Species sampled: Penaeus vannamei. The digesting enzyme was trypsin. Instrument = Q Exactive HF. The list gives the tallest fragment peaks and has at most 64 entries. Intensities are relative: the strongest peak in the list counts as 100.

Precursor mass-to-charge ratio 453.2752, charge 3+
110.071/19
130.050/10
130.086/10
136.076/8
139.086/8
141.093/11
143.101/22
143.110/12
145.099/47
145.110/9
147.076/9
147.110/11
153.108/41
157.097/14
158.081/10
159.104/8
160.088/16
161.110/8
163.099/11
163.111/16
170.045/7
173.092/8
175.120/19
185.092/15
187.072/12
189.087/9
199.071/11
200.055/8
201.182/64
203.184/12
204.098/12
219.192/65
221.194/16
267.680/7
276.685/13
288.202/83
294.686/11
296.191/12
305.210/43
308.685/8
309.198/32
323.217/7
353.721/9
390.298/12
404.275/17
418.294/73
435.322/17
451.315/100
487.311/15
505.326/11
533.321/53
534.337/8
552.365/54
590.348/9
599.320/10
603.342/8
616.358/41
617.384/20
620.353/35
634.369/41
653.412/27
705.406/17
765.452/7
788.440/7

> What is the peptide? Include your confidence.
(itraq8)-LN(deam)TATTK(itraq8)
Estimated confidence: 99%

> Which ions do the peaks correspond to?
y1: 451.315
b1: 418.294
y2: 552.365
b2: 533.321
intact tag: 305.210
b3: 634.369
b3-H2O: 616.358
y3: 653.412
b4: 705.406
y2++: 276.685
a1: 390.298
a2: 505.326
y4-H2O++: 353.721
y2-H2O++: 267.680
b5-H2O: 788.440

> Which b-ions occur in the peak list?
b1, b2, b3 and b4.

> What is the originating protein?
Troponin H (C7M84_017087, A0A3R7PA33), residues 185 to 191; number of other genes with the same peptide: 1.

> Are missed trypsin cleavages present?
Missed cleavages: none.

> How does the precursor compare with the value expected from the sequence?
Using the theoretical m/z of 453.2764, one obtains an error of -2.7 ppm.